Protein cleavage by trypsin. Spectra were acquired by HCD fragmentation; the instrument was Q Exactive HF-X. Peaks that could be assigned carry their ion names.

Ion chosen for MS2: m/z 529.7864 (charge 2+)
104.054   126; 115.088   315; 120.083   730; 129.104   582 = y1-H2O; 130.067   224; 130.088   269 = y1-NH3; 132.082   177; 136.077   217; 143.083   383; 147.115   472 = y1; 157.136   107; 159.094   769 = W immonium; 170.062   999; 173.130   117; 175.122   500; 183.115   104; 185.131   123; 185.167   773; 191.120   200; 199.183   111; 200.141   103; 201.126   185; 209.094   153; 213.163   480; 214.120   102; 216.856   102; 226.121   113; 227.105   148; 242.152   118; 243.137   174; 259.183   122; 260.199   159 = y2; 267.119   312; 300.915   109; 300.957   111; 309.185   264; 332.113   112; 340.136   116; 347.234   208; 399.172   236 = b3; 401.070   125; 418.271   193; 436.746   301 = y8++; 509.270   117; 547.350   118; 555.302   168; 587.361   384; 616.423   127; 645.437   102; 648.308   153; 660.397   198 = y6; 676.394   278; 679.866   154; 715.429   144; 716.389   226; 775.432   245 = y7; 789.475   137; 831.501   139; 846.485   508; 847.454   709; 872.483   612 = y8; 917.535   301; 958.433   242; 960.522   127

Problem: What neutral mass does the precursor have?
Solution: By the relation M = (m/z − 1.00728) × 2, M is 1057.558 Da.

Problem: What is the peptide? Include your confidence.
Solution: {"WPN(+0.98)GLETIK": "99%"}